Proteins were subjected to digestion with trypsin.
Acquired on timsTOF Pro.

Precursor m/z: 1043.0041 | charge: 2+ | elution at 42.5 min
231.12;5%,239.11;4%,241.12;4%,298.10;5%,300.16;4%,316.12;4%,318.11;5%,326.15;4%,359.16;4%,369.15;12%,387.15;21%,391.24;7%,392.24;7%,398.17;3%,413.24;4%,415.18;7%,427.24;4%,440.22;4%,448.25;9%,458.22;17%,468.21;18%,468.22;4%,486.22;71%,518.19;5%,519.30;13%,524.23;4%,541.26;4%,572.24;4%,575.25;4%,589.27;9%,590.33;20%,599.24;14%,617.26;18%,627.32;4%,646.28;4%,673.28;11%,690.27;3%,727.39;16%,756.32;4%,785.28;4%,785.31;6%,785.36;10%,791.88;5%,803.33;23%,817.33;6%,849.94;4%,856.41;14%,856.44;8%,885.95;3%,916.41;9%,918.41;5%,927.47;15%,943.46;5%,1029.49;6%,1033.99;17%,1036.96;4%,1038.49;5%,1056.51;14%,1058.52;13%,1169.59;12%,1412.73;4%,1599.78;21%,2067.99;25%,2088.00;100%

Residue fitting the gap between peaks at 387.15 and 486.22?
The interval measures 99.07 and matches valine (V), residue mass 99.07.

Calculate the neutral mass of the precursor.
Subtract 1.00728 from the m/z and multiply the result by 2: 2083.994 Da.

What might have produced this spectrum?
EADAVMGEILEAEHAAGPFK (prob. 0.99)

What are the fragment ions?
{"231.12": "internal-VM", "298.10": "b3-H2O", "300.16": "internal-GEI", "316.12": "b3", "318.11": "internal-MGE", "359.16": "a4", "369.15": "b4-H2O", "387.15": "b4", "413.24": "internal-GEIL", "448.25": "y4", "458.22": "a5", "468.21": "b5-H2O", "486.22": "b5", "519.30": "y5", "589.27": "a6", "590.33": "y6", "599.24": "b6-H2O", "617.26": "b6", "727.39": "y7", "785.31": "b8-H2O", "791.88": "y15-NH3^2+", "803.33": "b8", "849.94": "y16^2+", "856.44": "y8", "916.41": "b9", "927.47": "y9", "1029.49": "b10", "1033.99": "prec-H2O^2+", "1038.49": "y10-H2O", "1056.51": "y10", "1169.59": "y11", "1599.78": "y15"}

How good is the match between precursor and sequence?
The deviation from the calculated m/z of 1043.0015 is +2.5 ppm.

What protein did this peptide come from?
Mg-dependent Dnase TatD (CCNA_01898, A0A0H3C8G2), residues 134 to 153.

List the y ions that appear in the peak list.
y4, y5, y6, y7, y8, y9, y10, y11, y15 and y16.

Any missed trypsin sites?
No missed cleavages.